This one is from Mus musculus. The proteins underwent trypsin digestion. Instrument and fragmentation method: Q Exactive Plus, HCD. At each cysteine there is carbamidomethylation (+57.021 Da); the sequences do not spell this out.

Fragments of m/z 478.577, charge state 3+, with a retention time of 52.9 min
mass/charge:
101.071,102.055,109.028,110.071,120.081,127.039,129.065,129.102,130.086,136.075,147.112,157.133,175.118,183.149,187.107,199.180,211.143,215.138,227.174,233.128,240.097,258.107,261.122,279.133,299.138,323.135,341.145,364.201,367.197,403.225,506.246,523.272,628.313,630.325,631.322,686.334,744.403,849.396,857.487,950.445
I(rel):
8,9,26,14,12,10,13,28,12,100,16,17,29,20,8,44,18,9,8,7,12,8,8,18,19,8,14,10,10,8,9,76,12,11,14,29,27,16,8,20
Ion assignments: 175.118 is y1 | 523.272 is y4 | 686.334 is y5 | 849.396 is y6 | 950.445 is y7 | 227.174 is b2 | 506.246 is y4-NH3 | 199.180 is a2 | 233.128 is internal-YP-CO | 240.097 is internal-EQ-H2O | 258.107 is internal-EQ | 261.122 is internal-YP | 101.071 is imm Q | 102.055 is imm E | 110.071 is imm H | 136.075 is imm Y
Ranked matches:
* LIEQTYYPNHR	99%
Elemental formula: C65H96N18O19
Monoisotopic mass: 1432.7099 Da
Cleavages seen: 6 of 10
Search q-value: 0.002
Measured neutral mass: 1432.709 Da
Stretches of unproven order: E3-Q4, P8-H10